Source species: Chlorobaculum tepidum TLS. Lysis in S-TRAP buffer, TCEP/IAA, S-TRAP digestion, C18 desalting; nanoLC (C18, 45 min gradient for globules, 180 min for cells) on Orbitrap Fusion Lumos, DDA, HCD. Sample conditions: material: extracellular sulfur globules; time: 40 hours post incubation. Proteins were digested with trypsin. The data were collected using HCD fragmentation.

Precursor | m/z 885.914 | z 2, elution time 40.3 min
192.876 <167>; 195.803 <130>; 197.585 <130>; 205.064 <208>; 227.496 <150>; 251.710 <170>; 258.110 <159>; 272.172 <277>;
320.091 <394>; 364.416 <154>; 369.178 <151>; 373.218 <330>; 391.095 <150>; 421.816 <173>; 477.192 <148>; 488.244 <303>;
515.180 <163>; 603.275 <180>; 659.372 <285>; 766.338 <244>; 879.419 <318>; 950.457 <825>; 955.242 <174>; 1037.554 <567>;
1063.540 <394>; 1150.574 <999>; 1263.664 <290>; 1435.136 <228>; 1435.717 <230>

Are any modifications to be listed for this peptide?
Yes, list oxidation on M3.

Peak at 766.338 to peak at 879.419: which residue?
The observed gap, 113.081, agrees with the residue mass of leucine or isoleucine (L/I), 113.084.

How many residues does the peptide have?
Peptide length = 16 residues.

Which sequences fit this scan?
TSM[Oxidation]GDISIALYDDTPR
How sure: secure

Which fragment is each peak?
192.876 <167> ?; 195.803 <130> ?; 197.585 <130> ?; 205.064 <208> internal M[Oxidation]G; 227.496 <150> ?; 251.710 <170> ?; 258.110 <159> ?; 272.172 <277> y2;
320.091 <394> internal M[Oxidation]GD; 364.416 <154> ?; 369.178 <151> ?; 373.218 <330> y3; 391.095 <150> ?; 421.816 <173> ?; 477.192 <148> ?; 488.244 <303> y4;
515.180 <163> ?; 603.275 <180> y5; 659.372 <285> ?; 766.338 <244> y6; 879.419 <318> y7; 950.457 <825> y8; 955.242 <174> ?; 1037.554 <567> ?;
1063.540 <394> y9; 1150.574 <999> y10; 1263.664 <290> y11; 1435.136 <228> ?; 1435.717 <230> y13

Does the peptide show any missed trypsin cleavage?
No, none.

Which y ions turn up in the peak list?
y2, y3, y4, y5, y6, y7, y8, y9, y10, y11 and y13.